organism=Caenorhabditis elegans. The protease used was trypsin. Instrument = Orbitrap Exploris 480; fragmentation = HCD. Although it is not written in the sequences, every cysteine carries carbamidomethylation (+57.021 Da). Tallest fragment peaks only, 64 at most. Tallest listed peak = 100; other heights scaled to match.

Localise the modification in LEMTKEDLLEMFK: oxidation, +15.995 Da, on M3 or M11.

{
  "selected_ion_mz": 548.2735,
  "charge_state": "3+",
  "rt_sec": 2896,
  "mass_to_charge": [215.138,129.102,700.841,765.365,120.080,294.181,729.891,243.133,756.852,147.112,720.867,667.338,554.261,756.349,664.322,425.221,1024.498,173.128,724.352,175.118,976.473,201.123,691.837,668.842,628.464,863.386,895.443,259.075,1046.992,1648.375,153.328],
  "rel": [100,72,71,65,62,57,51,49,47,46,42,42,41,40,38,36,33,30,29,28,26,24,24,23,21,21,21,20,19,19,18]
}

The site turns out to be M3: LEM(ox)TKEDLLEMFK. Placement on M3 fits y3 at 425.221, y4 at 554.261 and y5 at 667.338; placement on M11 does not.

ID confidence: firm
Labelled peaks:
imm F	120.080
y1-H2O	129.102
y1	147.112
a2	215.138
b2	243.133
y2	294.181
y3	425.221
y4	554.261
y5	667.338
y11-CH4SO^2+	668.842
y11-H2O^2+	691.837
y11^2+	700.841
y12-H2O^2+	756.349
y12-NH3^2+	756.852
y12^2+	765.365
b7	863.386
y7	895.443
b8	976.473
y8	1024.498